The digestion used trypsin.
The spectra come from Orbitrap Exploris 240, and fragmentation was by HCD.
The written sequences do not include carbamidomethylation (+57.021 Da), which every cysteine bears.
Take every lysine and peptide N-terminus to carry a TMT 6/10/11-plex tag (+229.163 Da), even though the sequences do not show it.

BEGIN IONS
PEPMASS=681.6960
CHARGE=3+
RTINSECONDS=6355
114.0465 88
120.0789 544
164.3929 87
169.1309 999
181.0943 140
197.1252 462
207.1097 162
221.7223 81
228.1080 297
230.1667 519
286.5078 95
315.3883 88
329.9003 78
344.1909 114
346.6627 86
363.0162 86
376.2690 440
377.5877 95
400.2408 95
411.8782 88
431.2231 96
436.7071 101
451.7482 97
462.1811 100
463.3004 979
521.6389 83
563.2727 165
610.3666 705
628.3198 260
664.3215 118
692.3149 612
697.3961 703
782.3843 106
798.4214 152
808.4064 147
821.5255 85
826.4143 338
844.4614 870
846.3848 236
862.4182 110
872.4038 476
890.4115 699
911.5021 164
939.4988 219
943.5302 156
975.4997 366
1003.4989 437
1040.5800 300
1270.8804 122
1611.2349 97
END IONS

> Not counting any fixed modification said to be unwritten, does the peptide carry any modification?
Yes. On the peptide: oxidation on M2.

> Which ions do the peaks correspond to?
120.0789 [immonium F] | 169.1309 [internal-PV-CO] | 197.1252 [internal-PV] | 230.1667 [tag ion] | 344.1909 [internal-PVF] | 376.2690 [y1+] | 431.2231 [internal-PVFS] | 463.3004 [y2+] | 563.2727 [b2+] | 610.3666 [y3+] | 628.3198 [b3-CH4SO+] | 664.3215 [a3+] | 692.3149 [b3+] | 697.3961 [y4+] | 826.4143 [b5-CH4SO+] | 844.4614 [y5+] | 862.4182 [a5+] | 872.4038 [b5-H2O+] | 890.4115 [b5+] | 939.4988 [b6-CH4SO+] | 943.5302 [y6+] | 975.4997 [a6+] | 1003.4989 [b6+] | 1040.5800 [y7+]

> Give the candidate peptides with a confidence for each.
1) WM[+15.9949]EPTIPVFSFSK [0.99]

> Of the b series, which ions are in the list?
b2, b3, b5 and b6.

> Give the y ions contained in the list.
y1, y2, y3, y4, y5, y6 and y7.

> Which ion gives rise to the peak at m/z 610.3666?
That's y3+ at m/z 610.3666, in other words the last 3 residues (FSK), charge 1+.